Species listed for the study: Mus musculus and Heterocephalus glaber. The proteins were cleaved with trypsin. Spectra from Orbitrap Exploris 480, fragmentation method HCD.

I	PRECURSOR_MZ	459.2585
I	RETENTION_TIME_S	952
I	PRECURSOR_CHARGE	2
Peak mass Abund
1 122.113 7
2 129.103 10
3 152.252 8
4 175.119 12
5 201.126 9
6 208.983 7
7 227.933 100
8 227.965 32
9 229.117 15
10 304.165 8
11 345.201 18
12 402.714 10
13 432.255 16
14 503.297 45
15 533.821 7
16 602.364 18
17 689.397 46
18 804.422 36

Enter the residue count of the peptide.
A total of 8 residues.

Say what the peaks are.
175.119 -> y1 +R, 304.165 -> y2 +E, 432.255 -> y3 +K, 503.297 -> y4 +A, 602.364 -> y5 +V, 689.397 -> y6 +S, 345.201 -> y6^2, 804.422 -> y7 +D, 402.714 -> y7^2, 229.117 -> b2 +LD, 201.126 -> a2

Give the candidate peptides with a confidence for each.
LDSVAKER [99%]